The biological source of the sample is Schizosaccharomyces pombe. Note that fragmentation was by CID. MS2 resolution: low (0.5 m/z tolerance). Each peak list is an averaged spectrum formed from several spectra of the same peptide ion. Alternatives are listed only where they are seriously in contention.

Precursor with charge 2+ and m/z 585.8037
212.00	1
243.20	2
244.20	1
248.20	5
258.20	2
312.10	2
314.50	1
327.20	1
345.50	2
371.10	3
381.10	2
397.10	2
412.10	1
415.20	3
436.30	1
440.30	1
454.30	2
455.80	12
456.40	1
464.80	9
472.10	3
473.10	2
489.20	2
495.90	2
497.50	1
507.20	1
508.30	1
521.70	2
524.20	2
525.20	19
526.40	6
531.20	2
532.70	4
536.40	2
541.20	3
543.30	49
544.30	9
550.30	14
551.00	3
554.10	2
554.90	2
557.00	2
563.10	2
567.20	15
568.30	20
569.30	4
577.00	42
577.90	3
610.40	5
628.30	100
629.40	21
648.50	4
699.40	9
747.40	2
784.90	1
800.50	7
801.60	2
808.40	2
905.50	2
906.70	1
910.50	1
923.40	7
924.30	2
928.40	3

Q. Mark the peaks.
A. 248.20: y2+, 628.30: y6+, 699.40: y7+, 800.50: y8+, 928.40: y9+, 464.80: y9++, 371.10: b3+, 472.10: b4+, 543.30: b5+, 923.40: b9+, 610.40: y6-H2O+, 455.80: y9-H2O++, 525.20: b5-H2O+, 577.00: prec-H2O++, 544.30: b5+ M+1, 629.40: y6+ M+1, 801.60: y8+ M+1, 924.30: b9+ M+1

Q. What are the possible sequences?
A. LEQTAPPADTK (confident, 99%)

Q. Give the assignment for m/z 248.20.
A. Ion: y2+. m/z: 248.20. Corresponds to the last 2 residues (TK), charge 1+.

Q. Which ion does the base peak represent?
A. The signal at m/z 628.30 is annotated y6+: the last 6 residues (PPADTK), charge 1+.

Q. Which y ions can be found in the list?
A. y2, y6, y7, y8 and y9.